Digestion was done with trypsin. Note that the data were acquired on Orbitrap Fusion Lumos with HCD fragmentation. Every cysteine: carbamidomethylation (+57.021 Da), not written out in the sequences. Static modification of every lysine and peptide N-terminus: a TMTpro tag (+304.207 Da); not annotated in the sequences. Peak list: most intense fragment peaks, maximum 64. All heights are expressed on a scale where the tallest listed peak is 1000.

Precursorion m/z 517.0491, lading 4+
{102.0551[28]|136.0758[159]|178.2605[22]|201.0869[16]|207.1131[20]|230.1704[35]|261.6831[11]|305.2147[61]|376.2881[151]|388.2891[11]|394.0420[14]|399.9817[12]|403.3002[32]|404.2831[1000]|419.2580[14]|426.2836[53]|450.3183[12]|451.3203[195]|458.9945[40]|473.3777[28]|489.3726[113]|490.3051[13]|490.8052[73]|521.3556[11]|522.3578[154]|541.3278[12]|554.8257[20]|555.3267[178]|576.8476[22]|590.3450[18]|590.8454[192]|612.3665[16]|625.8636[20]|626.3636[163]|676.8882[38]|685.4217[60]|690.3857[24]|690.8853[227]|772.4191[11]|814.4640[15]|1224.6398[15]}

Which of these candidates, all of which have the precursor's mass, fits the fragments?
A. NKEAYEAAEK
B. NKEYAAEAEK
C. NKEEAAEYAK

Answer: C

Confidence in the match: 0.99
Peak identities: 102.0551 is E immonium, 136.0758 is Y immonium, 201.0869 is internal-EA, 261.6831 is y2++, 305.2147 is cleaved tag, 419.2580 is b1, 426.2836 is b2++, 451.3203 is y1, 490.8052 is b3++, 522.3578 is y2, 555.3267 is b4++, 590.8454 is b5++, 626.3636 is b6++, 685.4217 is y3, 690.8853 is b7++, 772.4191 is b8++, 814.4640 is y4